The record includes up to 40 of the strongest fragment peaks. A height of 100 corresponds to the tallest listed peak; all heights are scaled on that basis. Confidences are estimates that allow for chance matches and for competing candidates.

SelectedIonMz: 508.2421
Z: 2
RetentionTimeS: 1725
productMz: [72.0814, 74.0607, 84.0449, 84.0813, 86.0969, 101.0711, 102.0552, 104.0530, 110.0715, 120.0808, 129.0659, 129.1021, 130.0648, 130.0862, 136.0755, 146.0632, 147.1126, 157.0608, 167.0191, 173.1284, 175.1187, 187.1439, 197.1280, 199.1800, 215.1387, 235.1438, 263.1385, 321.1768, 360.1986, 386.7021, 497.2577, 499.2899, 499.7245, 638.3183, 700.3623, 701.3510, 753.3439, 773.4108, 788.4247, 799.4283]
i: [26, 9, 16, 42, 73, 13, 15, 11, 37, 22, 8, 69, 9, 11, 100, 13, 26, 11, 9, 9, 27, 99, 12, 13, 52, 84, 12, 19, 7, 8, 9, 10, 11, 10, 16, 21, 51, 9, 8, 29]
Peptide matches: {"YVDMSVSSK": 0.99}
Modifications: none; Molecular formula: C43H70N10O16S; Calculated monoisotopic mass: 1014.4692 Da; Mass error: +0.4 ppm; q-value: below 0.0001; Protein match: Oligomycin sensitivity conferral protein (100117146, A0A7M6UP33)
Peak identities:
m/z 147.11: y_1
m/z 321.18: y_3
m/z 638.32: y_6
m/z 753.34: y_7
m/z 263.14: b_2
m/z 129.10: y_1-H2O
m/z 130.09: y_1-NH3
m/z 235.14: a_2
m/z 499.72: precursor-NH3^2+
m/z 72.08: Imm-V
m/z 84.08: Imm-K-NH3
m/z 104.05: Imm-M
m/z 136.08: Imm-Y

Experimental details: Source species: Nasonia vitripennis. The digestion used trypsin. Instrument of acquisition: Q Exactive HF.